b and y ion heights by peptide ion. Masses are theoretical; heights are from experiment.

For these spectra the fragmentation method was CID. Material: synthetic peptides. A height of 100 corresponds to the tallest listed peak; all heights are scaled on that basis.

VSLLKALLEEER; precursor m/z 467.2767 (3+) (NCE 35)
175.1190 1 y1
187.1077 9 b2
281.6270 5 y4++
300.1918 1 b3
304.1616 3 y2
338.1690 5 y5++
363.2496 1 b7++
413.2758 2 b4
419.7917 3 b8++
433.2041 6 y3
484.3130 2 b9++
494.2771 7 y8++
541.3708 1 b5
550.8192 15 y9++
562.2467 12 y4
607.3611 100 y10++
650.8772 53 y11++
675.3308 3 y5
725.4920 4 b7
838.5760 2 b8

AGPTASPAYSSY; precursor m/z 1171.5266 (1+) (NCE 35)
485.2354 3 b6
519.2086 3 y4
582.2882 3 b7
653.3253 7 b8
687.2985 100 y6
774.3304 38 y7
816.3887 31 b9
845.3676 3 y8
903.4207 20 b10
990.4527 20 b11
1043.4680 39 y10
1100.4895 2 y11

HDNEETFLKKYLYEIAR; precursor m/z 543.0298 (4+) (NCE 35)
175.1190 3 y1
246.1561 7 y2
253.0931 6 b2
313.1143 2 b5++
326.1767 5 y5++
359.2401 33 y3
363.6381 6 b6++
367.1360 3 b3
395.2326 1 y9+++
414.8753 2 b10+++
432.9273 8 y10+++
437.1723 2 b7++
464.2504 2 y7++
469.2297 3 b11+++
481.9501 19 y11+++
488.2827 53 y4
496.1786 22 b4
506.9244 6 b12+++
515.6327 100 y12+++
528.2979 11 y8++
558.6469 11 y13+++
561.2789 3 b13+++
592.3453 15 y9++
601.6611 1 y14+++
604.2931 7 b14+++
621.8093 7 b10++
625.2213 38 b5
639.6754 20 y15+++
641.9877 4 b15+++
648.8873 37 y10++
651.3461 45 y5
665.6668 3 b16+++
678.0177 38 y16+++
703.3409 7 b11++
722.4216 31 y11++
726.2689 17 b6
759.8830 16 b12++
764.4301 10 y6
772.9454 12 y12++
837.4667 6 y13++
841.4147 5 b13++
873.3373 12 b7
901.9880 2 y14++
905.9360 3 b14++
927.4935 9 y7
986.4214 4 b8
1055.5884 4 y8

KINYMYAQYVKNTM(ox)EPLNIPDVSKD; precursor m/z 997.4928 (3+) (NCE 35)
325.6702 2 b5++
349.1718 7 y3
442.7204 4 b7++
448.2402 16 y4
519.2925 5 b4
549.2955 7 y10++
588.2813 2 b9++
613.8168 5 y11++
637.8156 5 b10++
650.3331 11 b5
660.3199 80 y6
687.3345 2 y12++
737.8583 2 y13++
758.8845 7 b12++
773.4039 20 y7
794.8798 9 y14++
809.4083 11 b13++
813.3964 16 b6
858.9273 21 y15++
882.9260 20 b14++
884.4335 100 b7
887.4469 16 y8
908.4615 11 y16++
947.4473 41 b15++
1012.4921 11 b8
1052.5157 23 b17++
1054.0225 5 y18++
1089.5410 20 y19++
1097.5837 43 y10
1109.5372 16 b18++
1166.0792 84 b19++
1171.0726 5 y20++
1175.5554 14 b9
1214.6056 5 b20++
1226.6263 11 y11
1236.5929 23 y21++
1272.1191 30 b21++
1274.6238 39 b10
1318.1245 16 y22++
1321.6533 21 b22++
1365.1693 20 b23++
1373.6617 7 y12
1375.1460 43 y23++
1402.7188 5 b11
1431.6881 38 y24++
1474.7094 7 y13
1516.7617 4 b12
1588.7523 4 y14
1716.8473 4 y15

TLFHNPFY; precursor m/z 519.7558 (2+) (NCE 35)
182.0812 38 y1
215.1390 11 b2
329.1496 5 y2
355.6847 4 b6++
412.6899 2 y6++
426.2024 12 y3
429.2189 42 b7++
469.2320 4 y7++
499.2664 3 b4
540.2453 4 y4
613.3093 13 b5
677.3042 2 y5
710.3621 7 b6
824.3726 35 y6
857.4304 100 b7

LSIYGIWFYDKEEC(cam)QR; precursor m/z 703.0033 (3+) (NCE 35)
201.1234 1 b2
296.6290 12 y4++
314.2074 2 b3
425.1978 1 y6++
463.2082 3 y3
477.2708 5 b4
482.7113 1 y7++
534.2922 3 b5
564.2429 5 y8++
592.2508 2 y4
637.7772 9 y9++
647.3763 3 b6
693.8583 11 b11++
730.8168 17 y10++
787.3588 7 y11++
815.8696 62 y12++
822.9009 2 b13++
833.4556 2 b7
849.3883 2 y6
897.4012 100 y13++
953.9432 83 y14++
966.9455 1 b15++
980.5240 1 b8
997.4593 31 y15++

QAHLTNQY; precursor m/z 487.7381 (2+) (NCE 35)
182.0812 29 y1
310.1397 10 y2
333.1719 10 b6++
337.1619 3 b3
397.2012 100 b7++
424.1827 10 y3
450.2459 7 b4
525.2303 8 y4
551.2936 13 b5
638.3144 3 y5
665.3365 19 b6
775.3734 5 y6
793.3951 55 b7

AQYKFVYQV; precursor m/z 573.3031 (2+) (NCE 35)
200.1030 8 b2
246.1448 5 y2
363.1663 5 b3
369.2027 6 b6++
392.2236 2 y6++
409.2082 17 y3
450.7343 5 b7++
491.2613 5 b4
508.2766 2 y4
514.7636 100 b8++
537.7845 3 y8++
638.3297 3 b5
655.3450 3 y5
737.3981 28 b6
783.4399 5 y6
900.4614 21 b7
946.5033 22 y7
1028.5200 5 b8

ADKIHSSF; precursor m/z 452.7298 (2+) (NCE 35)
166.0863 37 y1
187.0713 16 b2
253.1183 31 y2
283.1583 6 b5++
295.6503 1 y5++
315.1663 7 b3
326.6743 11 b6++
340.1503 26 y3
359.6978 100 y6++
370.1903 52 b7++
417.2112 35 y7++
428.2504 33 b4
477.2092 35 y4
565.3093 95 b5
590.2933 27 y5
652.3413 25 b6
718.3882 27 y6
739.3734 16 b7
833.4152 6 y7